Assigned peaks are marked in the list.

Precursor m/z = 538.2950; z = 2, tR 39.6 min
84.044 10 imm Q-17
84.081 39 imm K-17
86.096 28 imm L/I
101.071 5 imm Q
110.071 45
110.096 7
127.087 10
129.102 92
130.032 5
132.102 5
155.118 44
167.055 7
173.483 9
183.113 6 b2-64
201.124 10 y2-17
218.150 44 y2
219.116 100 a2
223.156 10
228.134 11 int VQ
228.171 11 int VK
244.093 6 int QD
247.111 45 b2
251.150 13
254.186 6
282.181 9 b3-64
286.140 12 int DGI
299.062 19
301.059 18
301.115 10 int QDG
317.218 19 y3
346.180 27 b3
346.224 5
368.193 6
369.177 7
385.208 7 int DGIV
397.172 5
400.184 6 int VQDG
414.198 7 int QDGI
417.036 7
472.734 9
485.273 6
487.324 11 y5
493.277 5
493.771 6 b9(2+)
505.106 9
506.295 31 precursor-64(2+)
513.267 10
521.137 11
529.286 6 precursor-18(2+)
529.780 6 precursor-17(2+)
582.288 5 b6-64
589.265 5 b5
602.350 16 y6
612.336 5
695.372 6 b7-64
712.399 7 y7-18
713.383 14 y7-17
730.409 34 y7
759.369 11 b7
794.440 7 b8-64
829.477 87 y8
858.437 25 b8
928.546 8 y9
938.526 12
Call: M[+15.9949]VVQDGIVKA [very high]
PTMs: oxidation on M1
Chemical formula: C46H82N12O15S
Calculated mass: 1074.5743 Da
Bond coverage: 8 of 9
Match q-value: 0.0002
Source protein: Peroxiredoxin-5, mitochondrial (PRDX5, P30044)
Protein's organism: Homo sapiens
Precursor neutral mass: 1074.575 Da
Order not fixed by the main ion series: G6-I7

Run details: organism=Homo sapiens. The study characterises the HLA class I immunopeptidome of an Ewing sarcoma cell line expressing HLA-A*02:01 to find presented epitopes of the tumour-associated antigen LOXHD1. Cells were analysed before and after interferon gamma exposure, and the eluted peptides were fractionated into pools before LC-MS. Sample conditions: run type: fraction series; strain: SK-N-MC expressing HLA-A*02:01; material: cells; health: Ewing sarcoma; treatment: interferon gamma; dose: 100 IU/mL; time: 24 h; extract: HLA class I peptides (bb7.2 immunoprecipitation); fraction: 5. Protease treatment was omitted before the peptides were measured. Fragmentation was carried out by HCD, with Orbitrap Fusion as the instrument.